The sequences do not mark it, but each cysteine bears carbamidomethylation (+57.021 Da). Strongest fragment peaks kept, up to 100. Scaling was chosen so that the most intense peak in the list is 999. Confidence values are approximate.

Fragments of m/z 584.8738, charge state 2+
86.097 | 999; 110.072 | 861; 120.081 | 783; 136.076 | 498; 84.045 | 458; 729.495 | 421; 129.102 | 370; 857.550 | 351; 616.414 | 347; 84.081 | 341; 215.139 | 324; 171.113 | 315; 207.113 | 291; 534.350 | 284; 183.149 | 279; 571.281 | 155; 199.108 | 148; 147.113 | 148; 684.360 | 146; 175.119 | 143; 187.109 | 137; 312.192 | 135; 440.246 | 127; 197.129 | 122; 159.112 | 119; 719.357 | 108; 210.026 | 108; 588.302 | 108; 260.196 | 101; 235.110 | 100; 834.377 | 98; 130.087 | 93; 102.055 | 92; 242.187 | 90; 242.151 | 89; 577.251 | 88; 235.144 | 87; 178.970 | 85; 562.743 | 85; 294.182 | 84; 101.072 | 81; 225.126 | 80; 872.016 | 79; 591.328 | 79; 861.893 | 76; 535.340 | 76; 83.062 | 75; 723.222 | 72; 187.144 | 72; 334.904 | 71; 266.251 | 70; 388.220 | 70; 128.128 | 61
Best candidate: TPIQITIVRK
ID confidence: almost certain
Calculated monoisotopic mass: 1167.7339 Da; Precursor error: -0.8 ppm; Share of listed intensity explained: 44%; Backbone bonds with an ion: 6 of 9; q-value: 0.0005; Measured neutral mass: 1167.733 Da; Stretches of unproven order: T6-R9
Fragment assignments:
84.05 imm. Q-NH3
84.08 imm. K-NH3
86.10 imm. L/I
101.07 imm. Q
129.10 y1-H2O
130.09 y1-NH3
147.11 y1
171.11 a2
199.11 b2
294.18 b3-H2O
312.19 b3
440.25 b4
534.35 y9²⁺
616.41 y5
729.50 y6
857.55 y7

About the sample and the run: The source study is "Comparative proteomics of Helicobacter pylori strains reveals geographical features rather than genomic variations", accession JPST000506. Sample details: organism: Helicobacter pylori. Enzyme: trypsin.